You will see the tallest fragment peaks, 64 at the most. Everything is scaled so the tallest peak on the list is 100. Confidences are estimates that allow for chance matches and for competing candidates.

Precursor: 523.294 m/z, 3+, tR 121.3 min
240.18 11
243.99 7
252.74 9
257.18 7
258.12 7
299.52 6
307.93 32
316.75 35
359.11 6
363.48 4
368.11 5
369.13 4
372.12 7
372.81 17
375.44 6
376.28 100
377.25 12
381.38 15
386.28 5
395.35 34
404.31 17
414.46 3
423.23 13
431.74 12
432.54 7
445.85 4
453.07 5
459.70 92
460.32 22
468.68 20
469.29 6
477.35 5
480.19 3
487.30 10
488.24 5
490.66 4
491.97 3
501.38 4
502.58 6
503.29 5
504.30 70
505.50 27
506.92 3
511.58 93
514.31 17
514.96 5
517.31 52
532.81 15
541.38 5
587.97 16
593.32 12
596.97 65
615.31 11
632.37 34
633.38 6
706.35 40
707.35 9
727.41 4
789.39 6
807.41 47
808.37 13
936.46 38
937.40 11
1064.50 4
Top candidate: (tmt)-SFELTEQQK(tmt) (confidence 99%)
Molecular formula: C64[13C]8H116N14[15N]2O22; Calculated monoisotopic mass: 1566.8659 Da; Intensity explained: 72%; Bonds covered: 6 of 8; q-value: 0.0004; Organism: Rattus norvegicus; Peptide ends: one end was not made by the enzyme; Order not shown by the fragments: S1-E3
Identified fragments: 376.28 = y1; 459.70 = b6-H2O^2+; 504.30 = y2; 596.97 = b8^2+; 517.31 = precursor-H2O^3+; 807.41 = b5; 706.35 = b4; 936.46 = b6; 316.75 = y3^2+; 395.35 = b5-H2O^2+; 632.37 = y3; 505.50 = y2 isotope; 468.68 = b6^2+; 404.31 = b5^2+; 587.97 = b8-H2O^2+; 532.81 = b7^2+; 381.38 = y4^2+; 808.37 = b5 isotope; 423.23 = y5-NH3^2+ or y5-H2O^2+; 377.25 = y1 isotope; 431.74 = y5^2+; 593.32 = b3; 937.40 = b6 isotope; 615.31 = y3-NH3; 487.30 = y2-NH3; 707.35 = b4 isotope; 252.74 = y2^2+; 633.38 = y3 isotope; 789.39 = b5-H2O; 1064.50 = b7

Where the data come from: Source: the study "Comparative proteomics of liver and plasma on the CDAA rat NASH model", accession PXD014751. The specimen is from Rattus norvegicus. Experimental condition: strain: Han Wistar (RjHan:WI); time: 12 weeks on diet; diet: CDAA and CSAA animals mixed in one TMT plex. Protease used: trypsin. Fragmentation by CID; spectra measured on Orbitrap Fusion Lumos. Fragments were measured at unit resolution, so match them within 0.5 m/z.